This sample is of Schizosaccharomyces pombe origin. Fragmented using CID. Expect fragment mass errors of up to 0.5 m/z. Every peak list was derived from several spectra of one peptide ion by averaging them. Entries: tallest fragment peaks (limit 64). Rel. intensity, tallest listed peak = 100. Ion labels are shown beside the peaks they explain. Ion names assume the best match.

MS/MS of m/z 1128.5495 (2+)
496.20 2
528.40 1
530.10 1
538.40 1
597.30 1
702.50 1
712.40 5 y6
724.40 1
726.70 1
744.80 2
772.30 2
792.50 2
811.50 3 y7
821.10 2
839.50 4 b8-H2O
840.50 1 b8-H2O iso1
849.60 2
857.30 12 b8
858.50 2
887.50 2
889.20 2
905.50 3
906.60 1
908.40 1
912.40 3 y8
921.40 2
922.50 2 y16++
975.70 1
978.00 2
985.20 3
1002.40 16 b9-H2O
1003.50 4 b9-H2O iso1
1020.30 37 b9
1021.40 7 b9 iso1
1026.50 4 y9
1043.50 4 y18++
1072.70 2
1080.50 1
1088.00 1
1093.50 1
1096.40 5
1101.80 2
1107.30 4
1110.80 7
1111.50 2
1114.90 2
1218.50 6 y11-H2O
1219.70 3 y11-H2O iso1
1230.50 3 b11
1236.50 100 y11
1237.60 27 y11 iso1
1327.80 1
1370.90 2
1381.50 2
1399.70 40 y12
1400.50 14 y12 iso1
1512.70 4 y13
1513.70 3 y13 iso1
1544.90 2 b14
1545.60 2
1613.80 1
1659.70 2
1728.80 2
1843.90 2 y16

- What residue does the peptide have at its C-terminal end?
  Lysine [K].

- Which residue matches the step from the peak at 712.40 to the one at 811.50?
  A residue mass of 99.07, that of valine (V), matches the observed gap of 99.10.

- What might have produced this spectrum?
  - VAELDDTLYPLNTVDTDFSK - 99%

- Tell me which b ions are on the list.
  b8, b9, b11 and b14.